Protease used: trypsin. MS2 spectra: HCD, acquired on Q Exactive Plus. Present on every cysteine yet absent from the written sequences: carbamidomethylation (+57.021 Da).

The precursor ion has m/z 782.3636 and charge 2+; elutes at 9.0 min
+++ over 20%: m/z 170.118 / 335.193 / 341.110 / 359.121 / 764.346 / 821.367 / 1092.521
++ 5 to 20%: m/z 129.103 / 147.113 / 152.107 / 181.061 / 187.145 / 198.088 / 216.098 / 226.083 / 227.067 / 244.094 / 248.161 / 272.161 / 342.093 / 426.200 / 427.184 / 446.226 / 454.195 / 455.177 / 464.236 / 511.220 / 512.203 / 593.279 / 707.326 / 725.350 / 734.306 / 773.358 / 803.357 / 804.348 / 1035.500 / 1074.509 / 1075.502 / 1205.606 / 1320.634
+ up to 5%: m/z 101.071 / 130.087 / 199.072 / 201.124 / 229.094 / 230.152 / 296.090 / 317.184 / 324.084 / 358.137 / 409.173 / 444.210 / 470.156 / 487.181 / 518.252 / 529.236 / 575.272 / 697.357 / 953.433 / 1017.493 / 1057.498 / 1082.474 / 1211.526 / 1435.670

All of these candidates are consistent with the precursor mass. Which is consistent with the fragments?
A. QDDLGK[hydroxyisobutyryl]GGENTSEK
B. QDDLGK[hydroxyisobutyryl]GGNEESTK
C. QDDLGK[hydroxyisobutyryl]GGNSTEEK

Answer: B
Per candidate, the matched b and y ions number 13 for A, 16 for B and 13 for C.

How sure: 90%
Marked peaks:
101.071  a1
129.103  y1-18
130.087  y1-17
147.113  y1
216.098  a2
226.083  b2-18
227.067  b2-17
229.094  int GGN
230.152  y2-18
244.094  b2
248.161  y2
272.161  int GK[hydroxyisobutyryl]
317.184  y3-18
335.193  y3
341.110  b3-18
342.093  b3-17
358.137  int GGNE
359.121  b3
446.226  y4-18
454.195  b4-18
455.177  b4-17
464.236  y4
511.220  b5-18
512.203  b5-17
518.252  y9(2+)
575.272  y5-18
593.279  y5
707.326  y6
725.350  b6-18
764.346  y7
773.358  parent-18(2+)
803.357  y8-18
821.367  y8
953.433  b9-18
1017.493  y9-18
1035.500  y9
1074.509  y10-18
1075.502  y10-17
1082.474  b10-18
1092.521  y10
1205.606  y11
1211.526  b11-18
1320.634  y12
1435.670  y13